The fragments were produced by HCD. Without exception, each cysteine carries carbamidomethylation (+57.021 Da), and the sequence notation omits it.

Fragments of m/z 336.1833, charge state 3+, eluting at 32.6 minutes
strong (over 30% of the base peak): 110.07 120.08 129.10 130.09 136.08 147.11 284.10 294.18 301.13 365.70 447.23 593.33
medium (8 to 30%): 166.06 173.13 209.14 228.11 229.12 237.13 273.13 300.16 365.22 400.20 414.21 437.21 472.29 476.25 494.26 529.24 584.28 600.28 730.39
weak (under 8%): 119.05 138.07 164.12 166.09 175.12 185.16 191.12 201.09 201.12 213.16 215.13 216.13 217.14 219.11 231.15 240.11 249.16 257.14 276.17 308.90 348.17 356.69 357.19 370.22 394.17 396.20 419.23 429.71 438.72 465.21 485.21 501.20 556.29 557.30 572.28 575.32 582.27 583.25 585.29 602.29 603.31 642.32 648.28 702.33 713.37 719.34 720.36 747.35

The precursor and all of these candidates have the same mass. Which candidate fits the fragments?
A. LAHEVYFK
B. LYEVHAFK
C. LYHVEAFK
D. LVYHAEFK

C, i.e. LYHVEAFK.

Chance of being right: 99%
Fragment matches: 365.70 = y6++ | 301.13 = internal YH | 593.33 = y5+ | 447.23 = y7++ | 120.08 = imm(F) | 129.10 = y1-H2O+ | 147.11 = y1+ | 110.07 = imm(H) | 136.08 = imm(Y) | 130.09 = y1-NH3+ | 294.18 = y2+ | 273.13 = internal YH-CO | 494.26 = y4+ | 365.22 = y3+ | 400.20 = internal YHV | 300.16 = internal VEA | 730.39 = y6+ | 437.21 = internal HVEA | 237.13 = internal HV | 414.21 = b3+ | 229.12 = internal VE | 209.14 = internal HV-CO | 529.24 = internal YHVE | 476.25 = y4-H2O+ | 276.17 = y2-H2O+ | 438.72 = y7-NH3++ | 396.20 = b3-H2O+ | 201.12 = internal VE-CO | 191.12 = internal AF-CO | 713.37 = b6+ | 201.09 = internal EA | 357.19 = b6++ | 642.32 = b5+ | 249.16 = a2+ | 356.69 = y6-H2O++ | 575.32 = y5-H2O+ | 219.11 = internal AF